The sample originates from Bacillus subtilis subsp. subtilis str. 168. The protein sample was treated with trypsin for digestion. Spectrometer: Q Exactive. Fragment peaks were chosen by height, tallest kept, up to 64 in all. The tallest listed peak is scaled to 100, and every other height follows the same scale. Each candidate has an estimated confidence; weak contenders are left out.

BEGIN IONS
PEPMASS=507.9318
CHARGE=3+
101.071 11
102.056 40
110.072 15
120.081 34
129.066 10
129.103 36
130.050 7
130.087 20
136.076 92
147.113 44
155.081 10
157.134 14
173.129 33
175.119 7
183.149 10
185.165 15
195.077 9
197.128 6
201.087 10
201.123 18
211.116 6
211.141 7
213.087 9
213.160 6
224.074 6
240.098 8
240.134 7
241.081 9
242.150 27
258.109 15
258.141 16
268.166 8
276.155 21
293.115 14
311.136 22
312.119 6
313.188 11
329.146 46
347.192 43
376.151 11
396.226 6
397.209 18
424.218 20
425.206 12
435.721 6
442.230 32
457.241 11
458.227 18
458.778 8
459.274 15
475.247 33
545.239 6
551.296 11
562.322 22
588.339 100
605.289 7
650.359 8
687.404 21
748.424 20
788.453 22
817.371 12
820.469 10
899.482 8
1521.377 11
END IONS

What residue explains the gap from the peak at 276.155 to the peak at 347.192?
Between the peaks lies a gap of 71.037, matching alanine (A), for which the residue mass is 71.037.

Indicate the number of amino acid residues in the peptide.
A total of 13 residues.

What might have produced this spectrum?
QEAIYETVLQAEK [0.99]

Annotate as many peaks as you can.
147.113: y1; 276.155: y2; 347.192: y3; 475.247: y4; 588.339: y5; 687.404: y6; 788.453: y7; 258.109: b2; 329.146: b3; 442.230: b4; 605.289: b5; 129.103: y1-18; 130.087: y1-17; 258.141: y2-18; 457.241: y4-18; 458.227: y4-17; 899.482: y8-18; 240.098: b2-18; 241.081: b2-17; 311.136: b3-18; 312.119: b3-17; 424.218: b4-18; 425.206: b4-17; 817.371: b7-18; 101.071: a1; 173.129: internal TV-28; 185.165: internal VL-28; 201.087: internal EA; 201.123: internal TV; 213.160: internal VL; 242.150: internal LQ; 293.115: internal YE; 313.188: internal LQA; 102.056: immonium E; 136.076: immonium Y

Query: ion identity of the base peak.
Ion y5 is the peak at m/z 588.339: the last 5 residues (LQAEK), charge 1+.

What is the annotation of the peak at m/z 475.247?
m/z 475.247 represents y4, namely the last 4 residues (QAEK), charge 1+.

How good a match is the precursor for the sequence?
Theoretical m/z = 507.9314, thus error = +0.9 ppm.